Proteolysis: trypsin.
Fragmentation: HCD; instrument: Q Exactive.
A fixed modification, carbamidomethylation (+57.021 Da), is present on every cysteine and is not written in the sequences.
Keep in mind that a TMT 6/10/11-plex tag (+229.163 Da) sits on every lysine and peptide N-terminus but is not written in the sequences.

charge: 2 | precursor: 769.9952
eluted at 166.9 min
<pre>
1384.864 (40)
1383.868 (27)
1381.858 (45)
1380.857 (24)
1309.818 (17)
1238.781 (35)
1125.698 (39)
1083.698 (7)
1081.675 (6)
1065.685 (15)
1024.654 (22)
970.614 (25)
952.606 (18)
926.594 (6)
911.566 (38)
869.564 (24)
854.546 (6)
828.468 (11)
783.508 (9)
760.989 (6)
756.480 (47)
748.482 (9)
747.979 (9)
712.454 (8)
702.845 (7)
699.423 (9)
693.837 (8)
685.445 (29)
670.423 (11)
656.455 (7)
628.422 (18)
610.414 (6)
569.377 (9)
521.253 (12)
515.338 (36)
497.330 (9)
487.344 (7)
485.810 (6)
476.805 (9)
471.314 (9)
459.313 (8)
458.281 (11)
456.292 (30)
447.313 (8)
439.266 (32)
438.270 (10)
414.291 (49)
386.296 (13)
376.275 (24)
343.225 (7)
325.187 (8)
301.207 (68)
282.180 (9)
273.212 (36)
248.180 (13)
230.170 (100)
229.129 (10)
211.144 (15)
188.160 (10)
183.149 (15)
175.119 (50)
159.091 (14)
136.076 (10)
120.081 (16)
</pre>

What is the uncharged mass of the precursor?
First m/z − 1.00728, then × 2: 1537.976 Da.

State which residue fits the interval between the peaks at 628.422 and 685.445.
Measured gap 57.023 versus residue mass 57.021: a match to glycine (G).

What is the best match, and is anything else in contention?
#1 ALTLGALTLPLAR | 99%

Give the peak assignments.
mz,ion
175.119,y1
456.292,y4
569.377,y5
670.423,y6
783.508,y7
854.546,y8
911.566,y9
1024.654,y10
1125.698,y11
1238.781,y12
301.207,b1
414.291,b2
515.338,b3
628.422,b4
685.445,b5
756.480,b6
869.564,b7
970.614,b8
1083.698,b9
229.129,y2-NH3
439.266,y4-NH3
497.330,b3-H2O
610.414,b4-H2O
952.606,b8-H2O
1065.685,b9-H2O
273.212,a1
386.296,a2
487.344,a3
760.989,prec-H2O^2+
183.149,LP-CO internal
211.144,LP internal
282.180,PLA internal
230.170,intact tag

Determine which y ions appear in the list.
y1, y4, y5, y6, y7, y8, y9, y10, y11 and y12.